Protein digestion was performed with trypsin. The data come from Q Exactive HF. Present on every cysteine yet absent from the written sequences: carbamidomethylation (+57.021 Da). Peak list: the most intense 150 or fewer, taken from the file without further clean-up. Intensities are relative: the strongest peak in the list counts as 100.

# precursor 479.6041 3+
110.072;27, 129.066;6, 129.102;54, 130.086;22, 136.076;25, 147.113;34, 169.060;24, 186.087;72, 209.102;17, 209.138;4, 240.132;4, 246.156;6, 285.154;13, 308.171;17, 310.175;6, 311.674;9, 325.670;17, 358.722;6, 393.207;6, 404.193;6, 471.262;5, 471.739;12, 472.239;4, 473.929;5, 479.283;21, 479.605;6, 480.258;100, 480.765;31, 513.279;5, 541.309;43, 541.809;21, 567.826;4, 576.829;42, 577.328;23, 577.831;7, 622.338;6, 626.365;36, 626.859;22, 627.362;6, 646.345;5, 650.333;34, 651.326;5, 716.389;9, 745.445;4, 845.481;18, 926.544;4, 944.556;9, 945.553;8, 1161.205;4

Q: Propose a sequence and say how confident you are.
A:
* GQVAHVETRPSKK, 0.99

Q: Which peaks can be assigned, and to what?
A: 147.113 y1 +K; 358.722 y6++; 845.481 y7 +E; 944.556 y8 +V; 541.309 y9++ +H; 576.829 y10++ +A; 626.365 y11++ +V; 186.087 b2 +GQ; 285.154 b3 +V; 129.102 y1-H2O; 130.086 y1-NH3; 926.544 y8-H2O; 567.826 y10-H2O++; 169.060 b2-NH3; 473.929 p-NH3+++; 479.605 p+++; 209.102 int. AH; 308.171 int. VAH; 110.072 H immonium; 541.809 y9++ isotope; 577.328 y10++ isotope; 577.831 y10++ 2nd isotope; 945.553 y8 isotope

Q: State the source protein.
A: Biopterin-dependent aromatic amino acid hydroxylase family profile domain-containing protein (A0A7M7H311), residues 172 to 184; number of other genes with the same peptide: 1.

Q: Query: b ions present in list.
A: b2 and b3.